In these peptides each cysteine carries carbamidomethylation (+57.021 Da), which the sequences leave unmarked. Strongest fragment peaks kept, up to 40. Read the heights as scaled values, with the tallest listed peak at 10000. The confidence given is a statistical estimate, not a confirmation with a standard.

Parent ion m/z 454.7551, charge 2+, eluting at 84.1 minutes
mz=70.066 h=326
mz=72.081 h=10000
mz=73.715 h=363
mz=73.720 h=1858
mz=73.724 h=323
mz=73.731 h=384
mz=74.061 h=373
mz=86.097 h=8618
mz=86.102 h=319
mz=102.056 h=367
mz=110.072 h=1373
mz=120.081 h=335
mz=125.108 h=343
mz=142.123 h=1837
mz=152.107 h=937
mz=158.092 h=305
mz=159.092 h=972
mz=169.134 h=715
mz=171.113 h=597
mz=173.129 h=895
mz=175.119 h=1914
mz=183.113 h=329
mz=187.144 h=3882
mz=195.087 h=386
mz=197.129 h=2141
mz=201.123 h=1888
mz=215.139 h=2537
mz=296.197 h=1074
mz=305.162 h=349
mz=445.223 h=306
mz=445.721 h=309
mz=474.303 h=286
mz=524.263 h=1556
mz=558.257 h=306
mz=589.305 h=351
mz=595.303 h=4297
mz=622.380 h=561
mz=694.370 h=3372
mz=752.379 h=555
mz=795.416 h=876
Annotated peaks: y1 = 175.119, y4 = 524.263, y5 = 595.303, y6 = 694.370, y7 = 795.416, b2 = 215.139, y1-NH3 = 158.092, y2-NH3 = 305.162, b2-H2O = 197.129, b3-H2O = 296.197, a2 = 187.144, internal-VA = 171.113, internal-TV-CO = 173.129, internal-TV-H2O = 183.113, internal-TV = 201.123, V immonium = 72.081, T immonium = 74.061, L/I immonium = 86.097, F immonium = 120.081
Potential peptides: {"LTVAAMFR": "99%"}
Formula: C41H69N11O10S | Monoisotopic mass: 907.4950 Da | Bonds covered: 5 of 7 | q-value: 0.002 | Measured neutral mass: 907.496 Da | Termini: one end was not made by the enzyme

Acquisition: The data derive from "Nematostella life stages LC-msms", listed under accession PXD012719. Sampled organism(s): Nematostella vectensis. Digestion of the proteins employed trypsin. Recorded with HCD fragmentation (instrument: Q Exactive).